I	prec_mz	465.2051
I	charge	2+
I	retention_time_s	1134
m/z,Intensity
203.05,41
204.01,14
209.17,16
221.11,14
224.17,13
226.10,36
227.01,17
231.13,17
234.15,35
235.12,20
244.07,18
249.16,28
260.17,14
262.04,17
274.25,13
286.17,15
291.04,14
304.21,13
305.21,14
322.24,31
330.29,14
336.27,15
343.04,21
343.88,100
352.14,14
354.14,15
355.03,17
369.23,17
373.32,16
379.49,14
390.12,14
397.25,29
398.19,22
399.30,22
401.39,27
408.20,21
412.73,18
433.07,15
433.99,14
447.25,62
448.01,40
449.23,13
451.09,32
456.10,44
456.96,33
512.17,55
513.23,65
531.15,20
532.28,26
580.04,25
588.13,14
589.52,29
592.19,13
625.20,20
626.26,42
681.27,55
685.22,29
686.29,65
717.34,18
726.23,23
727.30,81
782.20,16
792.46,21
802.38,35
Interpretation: M(ox)TTEEFR 0.98
Modifications: oxidation on M1
Chemical formula: C38H60N10O15S
Calculated monoisotopic mass: 928.3960 Da
Intensity explained: 16%
Bond coverage: 5 of 6
Precursor neutral mass: 928.396 Da
Fragment assignments: 221.11 = a2, 231.13 = b2-H2O, 249.16 = b2, 304.21 = y2-H2O, 322.24 = y2, 451.09 = y3, 456.10 = p-H2O++, 580.04 = y4, 681.27 = y5, 782.20 = y6

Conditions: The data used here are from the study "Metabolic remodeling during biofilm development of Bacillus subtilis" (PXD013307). The sample analysed here came from Bacillus subtilis subsp. subtilis NCIB 3610 = ATCC 6051 = DSM 10. Recorded for this sample: strain: NCIB 3610; material: pellicle biofilm cells; time: 32 h. The peptides result from digestion with trypsin. Method used for fragmentation: HCD. Fragments were measured at unit resolution, so match them within 0.5 m/z.